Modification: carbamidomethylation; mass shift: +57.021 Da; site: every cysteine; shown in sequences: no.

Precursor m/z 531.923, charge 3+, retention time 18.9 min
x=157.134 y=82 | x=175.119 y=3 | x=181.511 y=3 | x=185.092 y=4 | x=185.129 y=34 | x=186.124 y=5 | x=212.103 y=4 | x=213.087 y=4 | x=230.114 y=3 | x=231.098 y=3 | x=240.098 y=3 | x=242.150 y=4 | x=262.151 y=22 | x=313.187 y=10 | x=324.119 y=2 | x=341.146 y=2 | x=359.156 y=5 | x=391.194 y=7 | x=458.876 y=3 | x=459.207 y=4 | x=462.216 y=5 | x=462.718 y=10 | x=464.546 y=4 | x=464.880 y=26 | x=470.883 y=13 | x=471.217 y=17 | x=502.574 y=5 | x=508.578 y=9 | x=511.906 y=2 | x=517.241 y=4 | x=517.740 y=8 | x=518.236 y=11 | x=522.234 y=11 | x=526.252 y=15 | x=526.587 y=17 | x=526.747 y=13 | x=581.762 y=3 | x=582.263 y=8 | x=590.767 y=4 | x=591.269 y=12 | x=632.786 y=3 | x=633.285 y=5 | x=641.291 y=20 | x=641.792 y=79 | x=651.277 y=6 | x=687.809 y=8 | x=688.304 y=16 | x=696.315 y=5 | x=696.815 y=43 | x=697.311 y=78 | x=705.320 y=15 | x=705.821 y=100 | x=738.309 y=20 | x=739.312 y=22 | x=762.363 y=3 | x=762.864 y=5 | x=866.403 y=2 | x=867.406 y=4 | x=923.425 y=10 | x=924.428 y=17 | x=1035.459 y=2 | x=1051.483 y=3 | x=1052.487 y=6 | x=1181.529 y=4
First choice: ALQTEQGKSEMESR - 99%
Matched intensity: 31%; Precursor neutral mass: 1592.747 Da; Order not shown by the fragments: A1-L2
Annotation:
m/z 157.13: a(2)
m/z 175.12: y(1)
m/z 185.13: b(2)
m/z 262.15: y(2)
m/z 313.19: b(3)
m/z 341.15: QTE-H2O internal
m/z 359.16: QTE internal
m/z 391.19: y(3)
m/z 462.22: y(8)++
m/z 517.24: y(9)-H2O++
m/z 522.23: y(4)
m/z 581.76: y(10)-H2O++
m/z 590.77: y(10)++
m/z 641.29: y(11)++
m/z 651.28: y(5)
m/z 696.32: y(12)-H2O++
m/z 705.32: y(12)++
m/z 738.31: y(6)
m/z 866.40: y(7)
m/z 923.43: y(8)
m/z 1051.48: y(9)

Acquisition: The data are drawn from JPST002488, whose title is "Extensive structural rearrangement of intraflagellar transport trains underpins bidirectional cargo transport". Source species: Chlamydomonas reinhardtii. The sample: strain: CC-4422 (dhc1b-3, mt+); genotype: dhc1b-3 temperature-sensitive dynein-2 heavy chain mutant; material: cilia; treatment: 34 °C for 10 hours, in situ DSSO cross-linking; medium: Tris-acetate-phosphate (TAP); extract: DSSO cross-linked peptides, size exclusion chromatography fraction; fraction: SEC B12. Digestion enzyme: trypsin. The mass spectrometer was Orbitrap Eclipse.